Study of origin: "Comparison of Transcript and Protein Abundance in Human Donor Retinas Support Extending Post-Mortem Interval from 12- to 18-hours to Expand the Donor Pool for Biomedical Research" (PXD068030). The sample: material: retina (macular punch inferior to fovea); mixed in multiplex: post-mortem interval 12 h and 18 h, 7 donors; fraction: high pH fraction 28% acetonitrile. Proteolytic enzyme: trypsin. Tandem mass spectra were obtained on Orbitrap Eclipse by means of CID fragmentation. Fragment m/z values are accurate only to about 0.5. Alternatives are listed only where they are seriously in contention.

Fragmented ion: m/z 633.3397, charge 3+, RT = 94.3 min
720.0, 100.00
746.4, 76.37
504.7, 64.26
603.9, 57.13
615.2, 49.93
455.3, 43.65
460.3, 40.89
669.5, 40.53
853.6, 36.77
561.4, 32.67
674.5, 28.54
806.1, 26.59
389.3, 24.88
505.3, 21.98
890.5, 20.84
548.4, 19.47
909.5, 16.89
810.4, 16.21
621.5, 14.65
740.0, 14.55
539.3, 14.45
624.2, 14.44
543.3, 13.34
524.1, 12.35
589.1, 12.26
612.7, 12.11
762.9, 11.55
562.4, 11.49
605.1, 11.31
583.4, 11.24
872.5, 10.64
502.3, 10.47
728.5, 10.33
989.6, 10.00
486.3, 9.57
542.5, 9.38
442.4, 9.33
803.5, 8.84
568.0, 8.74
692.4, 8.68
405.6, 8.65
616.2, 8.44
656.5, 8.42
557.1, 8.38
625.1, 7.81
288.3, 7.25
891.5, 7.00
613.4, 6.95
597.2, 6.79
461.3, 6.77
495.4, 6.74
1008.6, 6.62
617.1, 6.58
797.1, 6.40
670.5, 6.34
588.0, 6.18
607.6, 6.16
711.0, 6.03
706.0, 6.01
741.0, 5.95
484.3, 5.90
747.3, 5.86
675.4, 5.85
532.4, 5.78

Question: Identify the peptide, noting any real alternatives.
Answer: (+304.21)-C(+57.02)VDMVVSELTATIR
Match confidence: 0.99

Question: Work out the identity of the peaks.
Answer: 288.3 is y2; 389.3 is y3; 460.3 is y4; 561.4 is y5; 674.5 is y6; 803.5 is y7; 890.5 is y8; 989.6 is y9; 495.4 is y9^2+; 810.4 is b4; 909.5 is b5; 455.3 is b5^2+; 1008.6 is b6; 548.4 is b7^2+; 612.7 is b8^2+; 669.5 is b9^2+; 720.0 is b10^2+; 806.1 is b12^2+; 543.3 is y5-H2O; 872.5 is y8-H2O; 486.3 is y9-H2O^2+; 539.3 is b7-H2O^2+; 603.9 is b8-H2O^2+; 711.0 is b10-H2O^2+; 746.4 is b11-H2O^2+; 797.1 is b12-H2O^2+; 853.6 is b13-H2O^2+; 461.3 is y4 13C; 562.4 is y5 13C; 675.4 is y6 13C

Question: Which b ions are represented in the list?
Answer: b4, b5, b6, b7, b8, b9, b10 and b12.

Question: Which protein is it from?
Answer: Isoform 2 of Dynamin-1 (DNM1, Q05193-2), residues 427 to 440.